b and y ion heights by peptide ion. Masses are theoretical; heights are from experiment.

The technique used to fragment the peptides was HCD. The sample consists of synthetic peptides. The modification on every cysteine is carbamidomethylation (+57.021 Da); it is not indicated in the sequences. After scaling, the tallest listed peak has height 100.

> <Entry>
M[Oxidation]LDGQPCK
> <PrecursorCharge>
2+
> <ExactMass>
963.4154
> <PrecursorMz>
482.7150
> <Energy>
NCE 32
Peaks
147.113, 14 (y1)
261.127, 13 (b2)
307.143, 14 (y2)
376.154, 6 (b3)
404.196, 100 (y3)
561.234, 3 (b5)
589.276, 31 (y5)
704.303, 56 (y6)
817.387, 16 (y7)

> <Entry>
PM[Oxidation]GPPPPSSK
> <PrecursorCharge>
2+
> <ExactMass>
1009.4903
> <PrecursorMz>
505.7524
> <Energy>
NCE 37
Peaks
147.113, 55 (y1)
234.145, 46 (y2)
245.095, 88 (b2)
258.145, 8 (y5++)
302.117, 29 (b3)
321.177, 16 (y3)
355.198, 28 (y7++)
399.170, 34 (b4)
418.230, 55 (y4)
496.222, 43 (b5)
515.282, 96 (y5)
612.335, 100 (y6)
709.388, 58 (y7)
766.409, 96 (y8)
913.445, 17 (y9)

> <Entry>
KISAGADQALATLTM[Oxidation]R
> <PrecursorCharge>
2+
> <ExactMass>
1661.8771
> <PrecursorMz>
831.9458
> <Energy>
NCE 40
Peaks
175.119, 100 (y1)
242.186, 39 (b2)
322.154, 4 (y2)
329.218, 20 (b3)
400.255, 10 (b4)
423.202, 10 (y3)
457.277, 8 (b5)
536.286, 14 (y4)
637.334, 18 (y5)
643.341, 15 (b7)
708.371, 26 (y6)
771.400, 6 (b8)
821.455, 21 (y7)
842.437, 12 (b9)
892.492, 14 (y8)
955.521, 5 (b10)
1020.551, 10 (y9)
1026.558, 5 (b11)
1135.578, 4 (y10)
1421.705, 4 (y14)

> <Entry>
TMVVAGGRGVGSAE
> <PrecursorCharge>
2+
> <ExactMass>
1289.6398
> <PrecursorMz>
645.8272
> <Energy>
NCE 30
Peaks
148.060, 18 (y1)
219.098, 13 (y2)
233.095, 92 (b2)
332.164, 59 (b3)
363.151, 5 (y4)
430.715, 2 (y10++)
431.232, 10 (b4)
480.249, 4 (y11++)
502.269, 3 (b5)
519.241, 1 (y6)
529.783, 2 (y12++)
732.363, 10 (y8)
772.413, 3 (b8)
789.385, 68 (y9)
829.435, 2 (b9)
860.422, 100 (y10)
928.503, 9 (b10)
959.490, 71 (y11)
985.525, 4 (b11)
1058.559, 36 (y12)
1072.557, 5 (b12)
1143.594, 3 (b13)

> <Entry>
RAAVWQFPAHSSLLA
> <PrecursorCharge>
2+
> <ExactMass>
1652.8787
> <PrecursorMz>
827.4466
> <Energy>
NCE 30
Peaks
203.139, 6 (y2)
299.183, 4 (b3)
398.251, 15 (b4)
430.232, 7 (b7++)
478.759, 3 (b8++)
490.287, 2 (y5)
582.807, 80 (b10++)
584.330, 13 (b5)
626.323, 85 (b11++)
627.346, 32 (y6)
669.839, 100 (b12++)
698.383, 2 (y7)
712.389, 84 (b6)
726.381, 54 (b13++)
782.923, 24 (b14++)
795.436, 16 (y8)
859.457, 83 (b7)
942.504, 6 (y9)
956.510, 4 (b8)
1027.547, 78 (b9)
1164.606, 14 (b10)
1251.638, 2 (b11)
1256.642, 2 (y11)

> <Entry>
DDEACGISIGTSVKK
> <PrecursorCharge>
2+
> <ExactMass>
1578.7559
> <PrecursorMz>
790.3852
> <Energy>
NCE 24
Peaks
147.113, 33 (y1)
231.061, 30 (b2)
275.208, 24 (y2)
360.104, 35 (b3)
431.141, 35 (b4)
575.318, 22 (y11++)
610.837, 34 (y12++)
619.377, 43 (y6)
648.193, 35 (b6)
675.358, 23 (y13++)
761.277, 23 (b7)
819.493, 100 (y8)
932.578, 19 (y9)
989.599, 54 (y10)
1149.630, 61 (y11)

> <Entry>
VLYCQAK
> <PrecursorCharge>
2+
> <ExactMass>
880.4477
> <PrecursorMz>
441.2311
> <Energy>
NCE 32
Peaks
147.113, 4 (y1)
213.160, 17 (b2)
218.150, 5 (y2)
335.155, 4 (y5++)
346.208, 13 (y3)
391.697, 2 (y6++)
506.239, 32 (y4)
669.302, 100 (y5)
782.387, 32 (y6)

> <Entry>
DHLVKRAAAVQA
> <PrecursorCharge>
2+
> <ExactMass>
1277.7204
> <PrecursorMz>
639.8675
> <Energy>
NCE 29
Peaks
218.114, 35 (y2)
253.093, 97 (b2)
317.182, 7 (y3)
366.177, 58 (b3)
388.219, 3 (y4)
446.262, 4 (b8++)
465.246, 19 (b4)
481.780, 18 (b9++)
513.825, 7 (y10++)
530.293, 4 (y6)
531.314, 62 (b10++)
582.354, 88 (y11++)
593.341, 2 (b5)
595.344, 100 (b11++)
686.394, 13 (y7)
749.442, 4 (b6)
814.489, 30 (y8)
820.479, 4 (b7)
891.516, 10 (b8)
913.558, 49 (y9)
962.553, 13 (b9)
1026.642, 39 (y10)
1061.621, 36 (b10)